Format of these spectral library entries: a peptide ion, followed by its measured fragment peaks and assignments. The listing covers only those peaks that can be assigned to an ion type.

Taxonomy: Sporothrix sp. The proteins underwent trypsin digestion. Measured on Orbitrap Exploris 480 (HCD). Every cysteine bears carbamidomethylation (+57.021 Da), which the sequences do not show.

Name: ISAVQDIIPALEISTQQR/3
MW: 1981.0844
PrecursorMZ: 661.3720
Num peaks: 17
173.129 148 a2+
175.119 413 y1+
183.113 174 b2-H2O+
201.124 275 b2+
254.150 183 b3-H2O+
282.181 228 internal-IPA
411.224 281 internal-PALE
532.286 291 y4+
614.315 321 b6+
619.316 999 y5+
727.401 326 b7+
732.400 647 y6+
840.479 196 b8+
861.443 552 y7+
974.529 316 y8+
1045.572 143 y9+
1142.618 578 y10+
P(correct): 99%

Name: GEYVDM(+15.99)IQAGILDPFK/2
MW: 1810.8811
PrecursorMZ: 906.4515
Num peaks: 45
120.081 56 immonium F
129.102 62 y1-H2O+
130.086 47 y1-NH3+
136.076 999 immonium Y
147.113 127 y1+
159.076 49 a2+
187.071 178 b2+
217.133 74 internal-PF-CO
235.144 145 internal-YV-CO
242.150 31 internal-IQ
245.129 86 internal-PF
263.070 130 internal-DM(+15.99)
263.139 49 internal-YV
294.181 96 y2+
350.135 400 b3+
362.138 83 internal-VDM(+15.99)
373.226 28 y3-H2O+
378.165 85 internal-YVD
389.185 26 internal-M(+15.99)IQ
391.234 722 y3+
421.209 37 a4+
449.205 36 b4+
504.215 31 internal-DM(+15.99)IQ
506.261 183 y4+
525.201 40 internal-YVDM(+15.99)
564.225 30 b5+
619.349 139 y5+
647.265 40 b6-CH4SO+
693.254 29 b6-H2O+
711.265 36 b6+
760.352 53 b7-CH4SO+
789.452 252 y7+
824.346 34 b7+
860.488 280 y8+
888.411 37 b8-CH4SO+
970.538 44 y9-H2O+
971.523 162 y9-NH3+
988.547 247 y9+
1101.631 162 y10+
1184.667 68 y11-CH4SO+
1248.664 54 y11+
1299.694 197 y12-CH4SO+
1363.695 169 y12+
1398.770 41 y13-CH4SO+
1462.769 34 y13+
P(correct): 99%

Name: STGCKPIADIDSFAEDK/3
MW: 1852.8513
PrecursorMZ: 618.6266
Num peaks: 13
120.081 656 immonium F
129.102 999 y1-H2O+
130.086 189 y1-NH3+
147.113 351 y1+
161.092 287 a2+
189.087 291 b2+
244.132 255 y2-H2O+
262.140 202 y2+
462.224 138 y4+
609.290 202 y5+
696.325 216 y6+
811.347 373 y7+
930.430 264 b9+
P(correct): 99%

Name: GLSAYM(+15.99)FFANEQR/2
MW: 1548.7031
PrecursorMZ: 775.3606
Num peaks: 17
120.081 782 immonium F
136.076 999 immonium Y
143.118 658 a2+
171.113 418 b2+
175.119 811 y1+
240.134 477 b3-H2O+
258.145 267 b3+
303.177 219 y2+
311.174 327 b4-H2O+
546.261 360 y4+
617.303 550 y5+
764.370 698 y6+
911.438 994 y7+
994.473 490 y8-CH4SO+
1058.466 304 y8+
1157.545 468 y9-CH4SO+
1221.543 228 y9+
P(correct): 99%